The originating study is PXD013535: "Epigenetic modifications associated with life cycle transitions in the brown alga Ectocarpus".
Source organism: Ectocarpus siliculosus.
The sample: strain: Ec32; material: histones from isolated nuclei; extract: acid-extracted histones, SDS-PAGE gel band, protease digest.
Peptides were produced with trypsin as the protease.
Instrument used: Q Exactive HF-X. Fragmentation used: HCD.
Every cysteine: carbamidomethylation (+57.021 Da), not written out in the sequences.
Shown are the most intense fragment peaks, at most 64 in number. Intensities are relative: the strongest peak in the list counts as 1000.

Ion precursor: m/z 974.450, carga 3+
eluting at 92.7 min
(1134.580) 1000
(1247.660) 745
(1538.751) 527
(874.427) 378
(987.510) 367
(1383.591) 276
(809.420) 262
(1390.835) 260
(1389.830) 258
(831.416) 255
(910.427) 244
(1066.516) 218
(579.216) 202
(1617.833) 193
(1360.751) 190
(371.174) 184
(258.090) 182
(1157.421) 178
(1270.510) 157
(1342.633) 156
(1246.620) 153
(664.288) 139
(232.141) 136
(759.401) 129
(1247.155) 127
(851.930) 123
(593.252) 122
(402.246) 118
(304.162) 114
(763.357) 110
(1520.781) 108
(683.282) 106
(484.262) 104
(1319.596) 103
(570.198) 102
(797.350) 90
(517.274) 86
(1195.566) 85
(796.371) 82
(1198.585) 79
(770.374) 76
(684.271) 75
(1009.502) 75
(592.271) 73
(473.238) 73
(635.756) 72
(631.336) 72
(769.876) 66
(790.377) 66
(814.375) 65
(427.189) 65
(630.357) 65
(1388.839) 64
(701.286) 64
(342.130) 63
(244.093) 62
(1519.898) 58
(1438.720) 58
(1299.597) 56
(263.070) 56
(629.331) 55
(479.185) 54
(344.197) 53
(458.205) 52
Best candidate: YRDM(+15.99)M(+15.99)SPEDIIPVFEGVFVASSDER [almost certain]
Molecular formula: C127H193N31O44S2
Explained intensity: 32%
Cleavages seen: 12 of 24
Taxon: Ectocarpus siliculosus
Residues the ladder does not order: Y1-D9, P12-V13, S21-D23, E24-R25
Ion assignments:
- y2, 304.162
- int PED, 342.130
- int PVF, 344.197
- int PVFE, 473.238
- b9(2+), 579.216
- y5, 593.252
- int PVFEGV, 629.331
- b10(2+), 635.756
- y6, 664.288
- y7, 763.357
- y14(2+), 769.876
- y14(2+) M+1, 770.374
- y8, 910.427
- y9, 1009.502
- y10, 1066.516
- b9, 1157.421
- y11, 1195.566
- b10, 1270.510
- b11-CH4SO, 1319.596
- y12, 1342.633
- b11, 1383.591
- y14, 1538.751
Further peaks fit a co-eluting peptide: ENSPCIIFIDEIDAVGR (2+, m/z 974.48): y2 232.141, b2 244.093, y4 402.246, y5 517.274, y6 630.357, y7 759.401, b7 814.375, y8 874.427, y9 987.510, y10 1134.580, y11 1247.660, y12 1360.751, y13 1520.781, y14 1617.833